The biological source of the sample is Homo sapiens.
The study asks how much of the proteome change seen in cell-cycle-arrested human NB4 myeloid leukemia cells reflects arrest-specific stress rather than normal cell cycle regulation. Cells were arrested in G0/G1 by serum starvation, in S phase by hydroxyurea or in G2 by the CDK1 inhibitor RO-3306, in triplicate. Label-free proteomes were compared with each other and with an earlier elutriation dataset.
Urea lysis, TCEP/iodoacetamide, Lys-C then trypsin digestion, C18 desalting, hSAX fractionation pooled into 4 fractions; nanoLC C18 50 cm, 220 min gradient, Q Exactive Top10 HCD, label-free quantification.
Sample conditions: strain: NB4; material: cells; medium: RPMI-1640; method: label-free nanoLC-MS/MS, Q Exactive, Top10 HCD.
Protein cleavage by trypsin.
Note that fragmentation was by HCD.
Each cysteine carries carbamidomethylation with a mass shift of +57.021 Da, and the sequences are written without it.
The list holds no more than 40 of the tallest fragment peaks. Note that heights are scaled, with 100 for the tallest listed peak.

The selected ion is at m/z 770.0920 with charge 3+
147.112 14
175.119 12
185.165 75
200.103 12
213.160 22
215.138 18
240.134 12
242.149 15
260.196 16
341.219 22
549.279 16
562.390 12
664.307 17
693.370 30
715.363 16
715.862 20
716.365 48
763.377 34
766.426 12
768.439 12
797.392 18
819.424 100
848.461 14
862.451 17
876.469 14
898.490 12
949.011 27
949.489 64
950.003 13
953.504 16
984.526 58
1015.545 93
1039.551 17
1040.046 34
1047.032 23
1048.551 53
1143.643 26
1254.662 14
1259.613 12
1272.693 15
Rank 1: VIQATTYFLQKPVPGFEELK [99%]
PTMs: none
Mass error: +1.2 ppm
Intensity explained: 58%
Protein's organism: Homo sapiens
Precursor neutral mass: 2307.254 Da
Peak identities:
- 147.11: y1
- 185.17: a2
- 200.10: int(QA)
- 213.16: b2
- 242.15: int(IQ)
- 260.20: y2
- 341.22: b3
- 766.43: y13^2+
- 819.42: y7
- 898.49: y15^2+
- 949.01: y16^2+
- 984.53: y17^2+
- 1015.55: y9
- 1039.55: y18-H2O^2+
- 1040.05: y18-NH3^2+
- 1048.55: y18^2+
- 1143.64: y10
- 1254.66: y11-NH3